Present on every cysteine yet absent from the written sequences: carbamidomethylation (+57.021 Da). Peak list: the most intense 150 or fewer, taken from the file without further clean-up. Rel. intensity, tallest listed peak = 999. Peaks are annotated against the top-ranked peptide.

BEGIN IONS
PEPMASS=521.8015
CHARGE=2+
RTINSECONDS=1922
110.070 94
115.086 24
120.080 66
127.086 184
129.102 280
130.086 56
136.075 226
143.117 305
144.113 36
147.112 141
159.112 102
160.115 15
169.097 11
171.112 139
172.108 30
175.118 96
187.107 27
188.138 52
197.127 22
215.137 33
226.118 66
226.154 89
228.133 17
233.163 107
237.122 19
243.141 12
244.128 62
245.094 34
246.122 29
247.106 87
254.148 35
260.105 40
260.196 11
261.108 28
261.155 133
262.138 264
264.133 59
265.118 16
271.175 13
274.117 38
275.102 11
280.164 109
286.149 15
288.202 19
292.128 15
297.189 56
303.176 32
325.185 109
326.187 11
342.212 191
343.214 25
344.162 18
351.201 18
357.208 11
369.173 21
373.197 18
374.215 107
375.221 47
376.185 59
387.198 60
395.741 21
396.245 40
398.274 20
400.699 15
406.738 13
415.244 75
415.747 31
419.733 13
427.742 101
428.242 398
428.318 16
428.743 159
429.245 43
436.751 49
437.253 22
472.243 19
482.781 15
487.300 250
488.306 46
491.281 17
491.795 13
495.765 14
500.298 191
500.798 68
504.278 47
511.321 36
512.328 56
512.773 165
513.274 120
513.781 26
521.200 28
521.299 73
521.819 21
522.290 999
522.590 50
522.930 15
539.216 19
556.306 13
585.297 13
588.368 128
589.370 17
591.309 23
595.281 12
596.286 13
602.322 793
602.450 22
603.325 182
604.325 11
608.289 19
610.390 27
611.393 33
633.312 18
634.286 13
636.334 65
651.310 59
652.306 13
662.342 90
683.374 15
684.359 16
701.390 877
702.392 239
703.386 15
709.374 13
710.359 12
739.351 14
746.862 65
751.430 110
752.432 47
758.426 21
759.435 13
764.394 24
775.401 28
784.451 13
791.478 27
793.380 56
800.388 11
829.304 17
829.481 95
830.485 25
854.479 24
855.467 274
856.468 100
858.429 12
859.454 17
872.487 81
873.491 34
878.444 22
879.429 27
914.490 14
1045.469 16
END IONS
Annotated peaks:
a2 143.117
b2 171.112
y1 175.118
int(K[Carbamyl]V) 271.175
y2-NH3 286.149
y2 303.176
b3-NH3 325.185
b3-NH3 iso1 326.187
b3 342.212
b3 iso1 343.214
y6^2 351.201
y3 374.215
y3 iso1 375.221
y7-H2O^2 427.742
y7^2 436.751
y7^2 iso1 437.253
y4 487.300
y4 iso1 488.306
b5 556.306
y5-NH3 585.297
y5 602.322
y5 iso1 603.325
y5 iso2 604.325
y6-H2O 683.374
y6-NH3 684.359
y6 701.390
y6 iso1 702.392
y7-H2O 854.479
y7-NH3 855.467
y7-NH3 iso1 856.468
y7 872.487
y7 iso1 873.491
Sequence: GLK[Carbamyl]VDLAQR - 0.90
Theoretical neutral mass: 1041.5931 Da
Explained intensity: 38%
Cleavages seen: 7 of 8
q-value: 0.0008
Protein: Heterogeneous nuclear ribonucleoprotein U-like protein 2 (HNRNPUL2, Q1KMD3)
Position in protein: 24-32
Species: Homo sapiens
Measured neutral mass: 1041.588 Da
Order not fixed by the main ion series: G1-L2

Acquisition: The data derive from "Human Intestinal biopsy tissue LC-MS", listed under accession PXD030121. The sample analysed here came from Homo sapiens. Sample details: material: colon biopsy tissue; clinical group: severe ulcerative colitis; treatment: none (no infliximab history). Digest: trypsin. Fragmentation: HCD; instrument: Orbitrap Exploris 480.